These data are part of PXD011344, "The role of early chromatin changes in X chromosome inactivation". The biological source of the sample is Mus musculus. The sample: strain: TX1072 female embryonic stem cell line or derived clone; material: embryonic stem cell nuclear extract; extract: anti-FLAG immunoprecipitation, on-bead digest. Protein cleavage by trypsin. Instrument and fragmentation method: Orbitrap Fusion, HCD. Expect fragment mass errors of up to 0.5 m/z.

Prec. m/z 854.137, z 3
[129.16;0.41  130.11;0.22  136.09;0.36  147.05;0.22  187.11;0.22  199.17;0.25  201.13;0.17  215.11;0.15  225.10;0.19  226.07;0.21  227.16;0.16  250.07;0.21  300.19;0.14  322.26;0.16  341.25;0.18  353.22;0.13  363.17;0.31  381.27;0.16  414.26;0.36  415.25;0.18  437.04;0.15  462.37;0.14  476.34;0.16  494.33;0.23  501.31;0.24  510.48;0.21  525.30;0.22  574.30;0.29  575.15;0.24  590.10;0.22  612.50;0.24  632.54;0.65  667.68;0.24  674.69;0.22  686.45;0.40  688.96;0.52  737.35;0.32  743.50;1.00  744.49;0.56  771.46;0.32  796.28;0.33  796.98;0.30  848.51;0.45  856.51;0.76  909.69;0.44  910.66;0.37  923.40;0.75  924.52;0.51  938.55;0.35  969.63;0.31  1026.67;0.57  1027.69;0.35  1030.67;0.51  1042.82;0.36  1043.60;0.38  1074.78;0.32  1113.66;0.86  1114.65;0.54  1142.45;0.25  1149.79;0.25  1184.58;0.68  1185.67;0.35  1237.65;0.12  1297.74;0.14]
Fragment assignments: 743.50 y7, 1113.66 y11, 856.51 y8, 923.40 b8, 1184.58 y12, 632.54 b11(2+), 1026.67 y10, 744.49 y7 iso1, 1114.65 y11 iso1, 688.96 b12(2+), 1030.67 y20(2+), 924.52 b8 iso1, 848.51 p-H2O(3+), 909.69 b17(2+), 129.16 y1-H2O, 686.45 y6, 136.09 imm(Y), 414.26 b3, 1027.69 y10 iso1, 1185.67 y12 iso1, 796.28 b15(2+), 737.35 b6, 771.46 y15(2+) or b22(3+), 363.17 y3, 969.63 y9, 1142.45 y22(2+), 501.31 b4, 147.05 y1, 250.07 y2, 476.34 y4, 462.37 b8(2+), 1297.74 y13
Peptide matches: {"IYHSHVDAPKDIASGLIGPLILCK": "99%"}
Chemical formula: C117H190N30O32S
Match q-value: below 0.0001
Protein: Ceruloplasmin (Cp, Q61147)
Position in protein: 177-200
Species: Mus musculus
Stretches of unproven order: I1-Y2, H5-V6, D7-A8, P9-D11, P19-L20